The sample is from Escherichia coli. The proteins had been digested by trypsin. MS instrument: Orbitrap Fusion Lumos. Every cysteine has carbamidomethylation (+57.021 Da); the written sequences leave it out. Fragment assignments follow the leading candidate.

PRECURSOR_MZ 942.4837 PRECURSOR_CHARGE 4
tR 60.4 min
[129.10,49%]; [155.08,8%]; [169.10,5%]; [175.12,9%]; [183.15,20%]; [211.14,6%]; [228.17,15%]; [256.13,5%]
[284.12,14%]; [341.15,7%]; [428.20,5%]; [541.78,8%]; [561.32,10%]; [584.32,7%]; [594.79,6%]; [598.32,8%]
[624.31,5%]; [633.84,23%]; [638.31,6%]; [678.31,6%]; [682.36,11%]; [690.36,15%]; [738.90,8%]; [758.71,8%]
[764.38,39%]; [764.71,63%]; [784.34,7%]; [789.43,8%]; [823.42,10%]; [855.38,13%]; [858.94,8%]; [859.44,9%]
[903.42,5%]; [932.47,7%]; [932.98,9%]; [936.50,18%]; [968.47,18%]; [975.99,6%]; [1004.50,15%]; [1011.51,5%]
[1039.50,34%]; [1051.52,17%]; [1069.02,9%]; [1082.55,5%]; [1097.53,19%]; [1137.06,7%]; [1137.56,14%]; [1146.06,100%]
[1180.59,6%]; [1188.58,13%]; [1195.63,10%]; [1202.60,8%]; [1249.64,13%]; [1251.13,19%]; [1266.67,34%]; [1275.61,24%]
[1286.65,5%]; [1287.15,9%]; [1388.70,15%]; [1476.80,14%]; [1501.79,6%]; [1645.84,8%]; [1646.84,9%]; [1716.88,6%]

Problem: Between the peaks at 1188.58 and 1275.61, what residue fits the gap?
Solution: For a gap of 87.03, the match is serine (S), with residue mass 87.03.

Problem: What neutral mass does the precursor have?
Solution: 3765.906 Da, found by subtracting 1.00728 from the m/z and multiplying the difference by 4.

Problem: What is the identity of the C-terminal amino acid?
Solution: It is arginine (R).

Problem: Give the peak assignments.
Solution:
155.08	internal PG
169.10	internal AP
175.12	y_1
211.14	b_2-NH3
228.17	b_2
284.12	internal PGE
341.15	internal PGEG
541.78	b_9²⁺
561.32	y_5
594.79	y_10²⁺
598.32	b_10²⁺
624.31	internal PFIEH
633.84	b_11²⁺
638.31	y_11²⁺
682.36	b_12²⁺
690.36	y_6
738.90	b_13²⁺
764.38	y_22³⁺
764.71	y_22³⁺+i
784.34	internal PFIEHC
789.43	y_7
823.42	y_15²⁺
858.94	y_16²⁺
859.44	y_16²⁺+i
932.47	y_17²⁺
932.98	y_17²⁺+i
936.50	y_8
975.99	y_18²⁺
1004.50	y_19²⁺
1011.51	b_8
1051.52	y_9
1069.02	y_20²⁺
1082.55	b_9
1097.53	y_21²⁺
1137.06	y_22-H2O²⁺
1137.56	y_22-NH3²⁺
1146.06	y_22²⁺
1180.59	y_33³⁺
1188.58	y_10
1195.63	b_10
1202.60	y_23²⁺
1249.64	b_11-NH3
1251.13	y_24²⁺
1266.67	b_11
1275.61	y_11
1286.65	y_25²⁺
1287.15	y_25²⁺+i
1388.70	y_12
1476.80	b_13
1501.79	y_13
1645.84	y_15
1646.84	y_15+i
1716.88	y_16

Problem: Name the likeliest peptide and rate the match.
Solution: {"VKPFIEHCALAPLPGEGSFAGSILSHDFVEAALMR": 0.98}

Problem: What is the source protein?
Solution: Glucans biosynthesis glucosyltransferase H (mdoH, P62518), residues 423 to 457.